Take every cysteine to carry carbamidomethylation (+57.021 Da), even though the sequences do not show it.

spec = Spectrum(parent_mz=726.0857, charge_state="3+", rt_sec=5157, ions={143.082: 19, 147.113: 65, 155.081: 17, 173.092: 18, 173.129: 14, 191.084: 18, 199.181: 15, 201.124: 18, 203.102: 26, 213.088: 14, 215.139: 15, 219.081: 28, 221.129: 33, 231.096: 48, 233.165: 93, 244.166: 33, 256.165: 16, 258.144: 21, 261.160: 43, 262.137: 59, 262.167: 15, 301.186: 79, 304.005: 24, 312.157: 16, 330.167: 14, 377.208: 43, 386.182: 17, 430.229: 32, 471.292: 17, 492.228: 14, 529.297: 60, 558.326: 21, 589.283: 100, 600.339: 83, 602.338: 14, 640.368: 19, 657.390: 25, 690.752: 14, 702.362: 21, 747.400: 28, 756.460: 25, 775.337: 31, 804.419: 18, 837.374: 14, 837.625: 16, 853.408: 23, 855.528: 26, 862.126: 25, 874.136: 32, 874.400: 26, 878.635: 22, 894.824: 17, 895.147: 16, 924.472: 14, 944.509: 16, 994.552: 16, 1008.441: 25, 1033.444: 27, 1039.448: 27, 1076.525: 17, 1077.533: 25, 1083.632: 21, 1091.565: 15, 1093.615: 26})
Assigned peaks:
y(1) +K: 147.113
y(5): 471.292
y(6) +S: 558.326
y(7) +V: 657.390
y(8) +V: 756.460
y(9) +V: 855.528
y(11) +PM: 1083.632
b(2) +AA: 143.082
b(3) +I: 256.165
b(7): 640.368
b(10) +PKE: 994.552
b(11) +V: 1093.615
y(2)-17: 201.124
y(3)-17: 258.144
Putative peptide: AAILEAAPKEVPMVVVSPVGAK
Reliability: almost certain
Also possible: none in contention
Calculated monoisotopic mass: 2175.2337 Da | Precursor error: +0.7 ppm | Intensity explained: 19% | Backbone bonds with an ion: 11 of 21 | From protein: Ribosome binding protein 1 (RRBP1, F1MDC1) | Location: 167-188 | Protein's organism: Bos taurus

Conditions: Sample from Bos taurus. Conditions of this sample: material: testes parenchyma. Digestion: trypsin. For these measurements the instrument was Q Exactive and fragmentation was done by HCD.